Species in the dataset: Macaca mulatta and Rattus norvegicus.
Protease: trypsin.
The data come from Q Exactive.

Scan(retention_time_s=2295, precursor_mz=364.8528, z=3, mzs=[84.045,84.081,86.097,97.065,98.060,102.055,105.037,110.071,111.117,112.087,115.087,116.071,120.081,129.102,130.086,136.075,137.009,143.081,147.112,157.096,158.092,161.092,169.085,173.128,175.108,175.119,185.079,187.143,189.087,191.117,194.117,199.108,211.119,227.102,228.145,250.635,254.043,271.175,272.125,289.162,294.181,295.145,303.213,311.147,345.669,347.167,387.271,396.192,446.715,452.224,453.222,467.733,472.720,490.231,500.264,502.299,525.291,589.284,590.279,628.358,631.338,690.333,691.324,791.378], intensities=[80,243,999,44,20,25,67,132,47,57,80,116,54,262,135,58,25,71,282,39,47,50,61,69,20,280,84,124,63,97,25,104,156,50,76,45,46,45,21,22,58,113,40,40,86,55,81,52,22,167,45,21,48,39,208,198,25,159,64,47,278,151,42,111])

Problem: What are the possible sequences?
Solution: ISTTTHYNR
P(correct): 99%

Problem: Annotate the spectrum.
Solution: 86.097 is L/I immonium, 175.119 is y1+, 452.224 is y3+, 589.284 is y4+, 690.333 is y5+, 110.071 is H immonium, 295.145 is y4++, 791.378 is y6+, 345.669 is y5++, 173.128 is a2+, 136.075 is Y immonium, 112.087 is R-NH3 immonium, 396.192 is y6++, 158.092 is y1-NH3+, 490.231 is y8++, 446.715 is y7++, 289.162 is y2+